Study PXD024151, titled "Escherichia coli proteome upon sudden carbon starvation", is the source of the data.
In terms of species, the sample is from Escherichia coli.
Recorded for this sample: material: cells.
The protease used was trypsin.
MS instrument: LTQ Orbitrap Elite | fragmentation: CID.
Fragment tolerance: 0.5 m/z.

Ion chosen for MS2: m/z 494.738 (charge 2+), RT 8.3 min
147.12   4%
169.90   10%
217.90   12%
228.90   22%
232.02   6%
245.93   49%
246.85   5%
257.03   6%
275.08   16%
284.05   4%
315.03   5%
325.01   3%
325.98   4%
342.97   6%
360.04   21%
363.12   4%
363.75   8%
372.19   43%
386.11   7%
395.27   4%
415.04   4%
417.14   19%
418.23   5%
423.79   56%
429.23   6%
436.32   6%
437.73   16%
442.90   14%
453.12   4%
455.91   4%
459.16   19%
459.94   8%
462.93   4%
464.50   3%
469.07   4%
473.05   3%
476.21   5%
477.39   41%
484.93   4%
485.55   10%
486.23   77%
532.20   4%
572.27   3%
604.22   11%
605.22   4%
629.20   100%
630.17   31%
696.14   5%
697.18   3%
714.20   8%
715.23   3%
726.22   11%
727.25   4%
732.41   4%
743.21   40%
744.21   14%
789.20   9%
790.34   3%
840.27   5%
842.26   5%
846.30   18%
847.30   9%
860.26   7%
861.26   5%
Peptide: NMNPDGKGR
Confidence: 0.99
Mods: none; Theoretical neutral mass: 987.4556 Da; Share of listed intensity explained: 48%; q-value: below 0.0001; Species: Escherichia coli; Measured neutral mass: 987.461 Da; Order not shown by the fragments: G6-K7, G8-R9
Peak assignments: 232.02: y2 +GR, 417.14: y4 +GK, 532.20: y5 +D, 629.20: y6 +P, 743.21: y7 +N, 372.19: y7++, 437.73: y8++ +M, 245.93: b2 +NM, 726.22: y7-NH3, 228.90: b2-NH3, 342.97: b3-NH3, 217.90: a2, 360.04: b3 or y3, 485.55: precursor-H2O++, 418.23: y4 isotope, 630.17: y6 isotope, 727.25: y7-NH3 isotope, 744.21: y7 isotope